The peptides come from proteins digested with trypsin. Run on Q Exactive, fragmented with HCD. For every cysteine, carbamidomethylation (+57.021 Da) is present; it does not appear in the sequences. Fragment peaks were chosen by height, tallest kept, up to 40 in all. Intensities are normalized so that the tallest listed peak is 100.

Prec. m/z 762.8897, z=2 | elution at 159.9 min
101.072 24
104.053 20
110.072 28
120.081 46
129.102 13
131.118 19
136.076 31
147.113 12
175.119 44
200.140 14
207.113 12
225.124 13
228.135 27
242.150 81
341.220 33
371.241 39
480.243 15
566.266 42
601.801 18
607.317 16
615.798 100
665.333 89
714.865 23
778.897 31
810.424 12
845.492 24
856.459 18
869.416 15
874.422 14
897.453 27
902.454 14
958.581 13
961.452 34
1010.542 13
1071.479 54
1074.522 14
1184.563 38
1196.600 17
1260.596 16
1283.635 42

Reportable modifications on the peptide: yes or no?
No, there is none to report.

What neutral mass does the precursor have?
Using (m/z − 1.00728) × 2, the mass is 1523.765 Da.

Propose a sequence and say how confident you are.
LQVISDFDMTLSR (confident, 99%)

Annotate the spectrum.
101.072	imm(Q)
104.053	imm(M)
120.081	imm(F)
175.119	y1
225.124	b2-NH3
242.150	b2
341.220	b3
869.416	y7
1071.479	y9
1184.563	y10
1283.635	y11
Probably mixed in: HVDAHATLNDGVVVQVMGELSNNM(+15.99)QPVR, 4+, precursor 762.38. Ions: y3 371.241, y7 874.422, y8 961.452, y11 1260.596